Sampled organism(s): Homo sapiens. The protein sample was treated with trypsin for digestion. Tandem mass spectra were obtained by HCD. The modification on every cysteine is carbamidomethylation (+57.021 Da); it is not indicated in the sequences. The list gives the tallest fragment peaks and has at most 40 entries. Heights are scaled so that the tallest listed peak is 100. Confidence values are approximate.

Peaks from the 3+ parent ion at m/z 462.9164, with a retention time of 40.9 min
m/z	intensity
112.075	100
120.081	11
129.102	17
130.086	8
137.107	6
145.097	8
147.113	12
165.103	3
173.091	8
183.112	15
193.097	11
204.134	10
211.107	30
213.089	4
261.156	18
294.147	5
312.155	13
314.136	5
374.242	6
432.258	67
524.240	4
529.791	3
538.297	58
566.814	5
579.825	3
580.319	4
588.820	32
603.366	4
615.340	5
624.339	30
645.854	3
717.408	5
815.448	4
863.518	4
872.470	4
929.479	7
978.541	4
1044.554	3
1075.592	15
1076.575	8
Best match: (+42.01)-PATPDFRSVLGGK
Confidence: confident
Alternatives: -
Mods: acetylation on the N-terminus
Chemical formula: C62H99N17O19
Monoisotopic mass: 1385.7303 Da
Precursor error: -2.1 ppm
Share of listed intensity explained: 90%
Bond coverage: 9 of 12
From protein: Myosin light chain kinase, smooth muscle (MYLK, Q15746)
Organism: Homo sapiens
Peak labels: 112.08 a_1 | 432.26 y_8++ | 538.30 y_10++ | 588.82 y_11++ | 624.34 y_12++ | 211.11 b_2 | 261.16 y_3 | 129.10 y_1-H2O | 183.11 a_2 | 1075.59 y_10 | 312.16 b_3 | 147.11 y_1 | 120.08 imm(F) | 193.10 b_2-H2O | 204.13 y_2 | 173.09 internal AT | 130.09 y_1-NH3 | 145.10 internal AT-CO | 374.24 y_4 | 615.34 y_12-H2O++ | 314.14 internal TPD | 294.15 b_3-H2O | 863.52 y_8 | 213.09 internal PD | 978.54 y_9 | 524.24 b_5 | 529.79 y_10-NH3++ | 579.83 y_11-H2O++